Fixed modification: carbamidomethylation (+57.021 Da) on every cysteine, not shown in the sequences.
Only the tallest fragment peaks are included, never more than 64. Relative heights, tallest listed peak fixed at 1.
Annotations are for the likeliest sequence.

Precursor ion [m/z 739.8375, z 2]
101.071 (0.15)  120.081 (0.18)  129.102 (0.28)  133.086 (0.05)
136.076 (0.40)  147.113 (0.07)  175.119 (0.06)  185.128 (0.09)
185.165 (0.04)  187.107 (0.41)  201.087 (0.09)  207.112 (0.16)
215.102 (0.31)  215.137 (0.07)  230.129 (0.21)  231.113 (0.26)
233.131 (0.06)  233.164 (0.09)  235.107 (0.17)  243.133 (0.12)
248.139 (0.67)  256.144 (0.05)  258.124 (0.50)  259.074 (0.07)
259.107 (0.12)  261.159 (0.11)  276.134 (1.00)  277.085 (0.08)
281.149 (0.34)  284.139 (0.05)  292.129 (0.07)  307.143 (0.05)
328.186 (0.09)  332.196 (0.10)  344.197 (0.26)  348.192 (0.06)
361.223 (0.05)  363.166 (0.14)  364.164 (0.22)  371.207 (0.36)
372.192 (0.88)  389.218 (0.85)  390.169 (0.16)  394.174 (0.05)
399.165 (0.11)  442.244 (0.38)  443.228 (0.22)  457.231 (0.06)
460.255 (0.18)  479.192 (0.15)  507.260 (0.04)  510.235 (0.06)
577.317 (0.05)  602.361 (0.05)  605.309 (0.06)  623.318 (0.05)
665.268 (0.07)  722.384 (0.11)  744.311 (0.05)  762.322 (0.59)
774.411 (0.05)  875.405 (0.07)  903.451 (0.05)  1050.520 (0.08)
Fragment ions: y1 +K = 147.113; y2 +C = 307.143; y3 +G = 364.164; y4 +D = 479.192; y5 +W = 665.268; y6 +P = 762.322; y7 +I = 875.405; b2 +DV = 215.102; b3 +L = 328.186; b4 +E = 457.231; y1-H2O = 129.102; y6-H2O = 744.311; a2 = 187.107
Possible peptides:
1) DVLEM(ox)IPWDGCK: 0.99
Modifications: oxidation on M5
Molecular formula: C64H99N15O21S2
Matched intensity: 20%
Bond coverage: 10 of 11
From protein: Photosystem I iron-sulfur center (psaC, P62090)
Residues: 24-35
Protein's organism: Arabidopsis thaliana
Precursor neutral mass: 1477.660 Da
Peptide ends: one end was not made by the enzyme
Order not shown by the fragments: D1-V2

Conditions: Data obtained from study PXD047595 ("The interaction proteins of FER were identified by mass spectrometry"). This one is from Arabidopsis thaliana. Sample details: genotype: FER-GFP transgenic; treatment: FER-GFP pull-down. Peptides were generated by digestion with trypsin. Run on Q Exactive Plus, fragmented with HCD.